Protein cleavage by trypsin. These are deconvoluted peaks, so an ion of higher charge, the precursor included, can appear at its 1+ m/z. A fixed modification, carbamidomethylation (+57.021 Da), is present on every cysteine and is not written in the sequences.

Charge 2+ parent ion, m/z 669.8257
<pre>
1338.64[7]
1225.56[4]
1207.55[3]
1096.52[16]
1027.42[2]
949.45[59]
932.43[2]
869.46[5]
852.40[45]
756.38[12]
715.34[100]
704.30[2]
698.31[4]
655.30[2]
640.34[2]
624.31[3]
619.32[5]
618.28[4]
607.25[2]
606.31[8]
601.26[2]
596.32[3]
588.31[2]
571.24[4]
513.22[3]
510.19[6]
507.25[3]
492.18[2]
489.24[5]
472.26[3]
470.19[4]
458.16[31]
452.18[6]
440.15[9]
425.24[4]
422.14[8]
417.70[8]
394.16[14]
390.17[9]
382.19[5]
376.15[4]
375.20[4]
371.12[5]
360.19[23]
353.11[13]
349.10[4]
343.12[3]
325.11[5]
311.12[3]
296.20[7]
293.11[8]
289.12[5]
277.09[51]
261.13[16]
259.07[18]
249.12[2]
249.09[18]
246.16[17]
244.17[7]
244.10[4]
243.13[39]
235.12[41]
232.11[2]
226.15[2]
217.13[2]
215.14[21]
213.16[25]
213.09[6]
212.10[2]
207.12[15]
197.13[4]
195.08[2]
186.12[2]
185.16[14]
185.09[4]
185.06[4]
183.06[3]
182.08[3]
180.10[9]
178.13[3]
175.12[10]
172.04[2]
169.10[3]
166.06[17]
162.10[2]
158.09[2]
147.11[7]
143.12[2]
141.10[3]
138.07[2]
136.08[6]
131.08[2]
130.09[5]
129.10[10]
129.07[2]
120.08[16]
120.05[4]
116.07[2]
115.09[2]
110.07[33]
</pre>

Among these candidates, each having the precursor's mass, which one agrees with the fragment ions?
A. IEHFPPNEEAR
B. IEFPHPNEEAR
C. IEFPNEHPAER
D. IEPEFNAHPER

(B)
The b and y ion matches total 9 for A, 11 for B, 8 for C and 4 for D.

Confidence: near certain, 99%
Marked peaks: y1 (175.12) | y2 (246.16) | y3 (375.20) | y5 (618.28) | y6 (715.34) | y7 (852.40) | y8 (949.45) | y9 (1096.52) | y10 (1225.56) | b2 (243.13) | b5 (624.31) | y1-NH3 (158.09) | y5-NH3 (601.26) | y6-NH3 (698.31) | y7-H2O++ (417.70) | y8-NH3 (932.43) | y10-H2O (1207.55) | a2 (215.14) | a5 (596.32) | precursor (1338.64) | int(PH-CO) (207.12) | int(PN) (212.10) | int(PH) (235.12) | int(FPH) (382.19) | int(PNEE) (470.19) | int(PHPNEE) (704.30) | Imm-H (110.07) | Imm-F (120.08)